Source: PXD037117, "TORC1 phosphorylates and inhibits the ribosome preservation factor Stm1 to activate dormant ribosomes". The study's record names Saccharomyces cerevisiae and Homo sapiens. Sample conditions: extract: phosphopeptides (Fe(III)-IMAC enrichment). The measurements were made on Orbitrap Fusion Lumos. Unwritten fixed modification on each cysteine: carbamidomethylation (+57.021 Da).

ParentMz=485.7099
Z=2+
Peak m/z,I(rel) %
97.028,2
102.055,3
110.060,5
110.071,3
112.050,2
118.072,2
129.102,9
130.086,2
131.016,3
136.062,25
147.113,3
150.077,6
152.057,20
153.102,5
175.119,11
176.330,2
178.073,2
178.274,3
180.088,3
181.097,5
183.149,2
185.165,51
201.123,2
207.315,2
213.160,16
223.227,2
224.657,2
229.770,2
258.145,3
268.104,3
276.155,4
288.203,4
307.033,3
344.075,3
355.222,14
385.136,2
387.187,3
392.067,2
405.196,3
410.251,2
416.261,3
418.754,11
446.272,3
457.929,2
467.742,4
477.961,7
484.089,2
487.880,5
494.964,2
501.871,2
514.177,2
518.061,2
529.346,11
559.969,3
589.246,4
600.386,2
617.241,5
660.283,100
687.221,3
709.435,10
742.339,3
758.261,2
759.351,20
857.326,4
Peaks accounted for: 147.11 -> y1+ | 276.16 -> y2+ | 405.20 -> y3+ | 687.22 -> y5+ | 758.26 -> y6+ | 857.33 -> y7+ | 213.16 -> b2+ | 129.10 -> y1-H2O+ | 130.09 -> y1-NH3+ | 258.15 -> y2-H2O+ | 387.19 -> y3-H2O+ | 589.25 -> y5-H3PO4+ | 660.28 -> y6-H3PO4+ | 759.35 -> y7-H3PO4+ | 185.17 -> a2+ | 102.06 -> imm. E
Sequences that fit: {"LVAS(+79.97)DEEK": "very strong"}
Elemental formula: C37H64N9O19P
Precursor mass error: -0.4 ppm
Intensity explained: 51%